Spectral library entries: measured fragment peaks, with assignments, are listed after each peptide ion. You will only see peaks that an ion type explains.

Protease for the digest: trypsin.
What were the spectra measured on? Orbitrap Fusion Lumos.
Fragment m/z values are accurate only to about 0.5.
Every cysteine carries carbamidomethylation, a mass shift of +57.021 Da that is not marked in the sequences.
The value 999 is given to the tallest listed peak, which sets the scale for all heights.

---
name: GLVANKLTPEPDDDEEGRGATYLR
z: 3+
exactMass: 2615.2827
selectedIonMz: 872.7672
data:
  - x: 175.2
    I: 41
    annotation: "y1"
  - x: 288.2
    I: 38
    annotation: "y2"
  - x: 447.5
    I: 36
    annotation: "y8^2+"
  - x: 576.6
    I: 116
    annotation: "y10^2+"
  - x: 634.1
    I: 160
    annotation: "y11^2+"
  - x: 678.4
    I: 37
    annotation: "b7-H2O"
  - x: 679.5
    I: 87
    annotation: "b7-NH3"
  - x: 691.6
    I: 171
    annotation: "y12^2+"
  - x: 696.5
    I: 116
    annotation: "b7"
  - x: 779.7
    I: 67
    annotation: "b8-H2O"
  - x: 783.3
    I: 41
    annotation: "y21^3+"
  - x: 797.6
    I: 412
    annotation: "y14^2+ or b8"
  - x: 867.1
    I: 240
    annotation: "parent-H2O^3+"
  - x: 893.6
    I: 48
    annotation: "y8"
  - x: 901.6
    I: 85
    annotation: "y16-H2O^2+"
  - x: 910.7
    I: 999
    annotation: "y16^2+"
  - x: 952.1
    I: 95
    annotation: "y17-H2O^2+"
  - x: 961.2
    I: 813
    annotation: "y17^2+"
  - x: 1008.5
    I: 107
    annotation: "y18-H2O^2+"
  - x: 1017.7
    I: 676
    annotation: "y18^2+"
  - x: 1022.7
    I: 57
    annotation: "y9"
  - x: 1072.6
    I: 89
    annotation: "y19-H2O^2+"
  - x: 1081.8
    I: 205
    annotation: "y19^2+"
  - x: 1129.8
    I: 84
    annotation: "y20-H2O^2+"
  - x: 1138.8
    I: 222
    annotation: "y20^2+"
  - x: 1151.7
    I: 67
    annotation: "y10"
  - x: 1174.3
    I: 231
    annotation: "y21^2+"
  - x: 1223.8
    I: 39
    annotation: "y22^2+"
Estimated confidence: confident